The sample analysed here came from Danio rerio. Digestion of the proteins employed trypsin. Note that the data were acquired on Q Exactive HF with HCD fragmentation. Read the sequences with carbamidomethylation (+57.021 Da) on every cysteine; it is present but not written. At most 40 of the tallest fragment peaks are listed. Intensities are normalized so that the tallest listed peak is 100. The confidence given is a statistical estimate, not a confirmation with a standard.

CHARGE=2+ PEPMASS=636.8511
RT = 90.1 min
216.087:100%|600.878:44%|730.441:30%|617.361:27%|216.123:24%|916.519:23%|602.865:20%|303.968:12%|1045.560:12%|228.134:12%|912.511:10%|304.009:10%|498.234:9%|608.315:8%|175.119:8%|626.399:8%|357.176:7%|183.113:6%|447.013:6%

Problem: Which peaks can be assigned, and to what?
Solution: 175.119 y1 | 228.134 b2 | 357.176 b3 | 617.361 y5 | 730.441 y6 | 916.519 y7 | 1045.560 y8

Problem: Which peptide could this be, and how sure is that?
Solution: INEWLTLVER
Estimated confidence: 0.99
Also possible: none close

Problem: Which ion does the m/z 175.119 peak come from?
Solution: The signal at m/z 175.119 corresponds to y1, namely the last residue (R), charge 1+.

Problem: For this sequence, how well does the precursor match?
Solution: The calculated value is m/z 636.8510, and the resulting error is +0.2 ppm.

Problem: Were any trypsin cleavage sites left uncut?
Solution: Count: 0.

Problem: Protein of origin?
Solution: Cytoplasmic dynein 1 heavy chain 1 (dync1h1, Q2LEK1), residues 1698 to 1707.